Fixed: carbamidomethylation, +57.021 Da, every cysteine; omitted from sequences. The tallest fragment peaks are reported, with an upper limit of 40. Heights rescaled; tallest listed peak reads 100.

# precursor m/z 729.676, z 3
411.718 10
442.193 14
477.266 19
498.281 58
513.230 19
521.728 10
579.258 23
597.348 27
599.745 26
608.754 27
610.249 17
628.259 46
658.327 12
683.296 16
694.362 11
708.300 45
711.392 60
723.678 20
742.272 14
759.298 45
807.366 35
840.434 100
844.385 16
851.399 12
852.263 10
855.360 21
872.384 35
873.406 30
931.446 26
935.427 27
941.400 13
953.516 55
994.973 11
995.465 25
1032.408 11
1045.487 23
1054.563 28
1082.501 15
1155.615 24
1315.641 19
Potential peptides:
* PTNEADMLCTTIENVSHVR 99%
Matched intensity: 68% | Bond coverage: 14 of 18
Ions assigned: y7-18^2 (411.718), b4 (442.193), y8^2 (477.266), y4 (498.281), b5 (513.230), y5 (597.348), b6-18 (610.249), b6 (628.259), y11^2 (658.327), y6-17 (694.362), y6 (711.392), parent-18^3 (723.678), b7-17 (742.272), b7 (759.298), y7 (840.434), a8 (844.385), b8-17 (855.360), b8 (872.384), y8 (953.516), y17^2 (994.973), b9 (1032.408), y18^2 (1045.487), y9 (1054.563), y10 (1155.615), y11 (1315.641)

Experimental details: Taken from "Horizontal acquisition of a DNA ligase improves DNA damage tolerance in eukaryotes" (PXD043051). Species sampled: Adineta vaga. Recorded for this sample: material: whole animal soluble protein extract. Protein digestion was performed with trypsin. Note that the instrument was timsTOF Pro.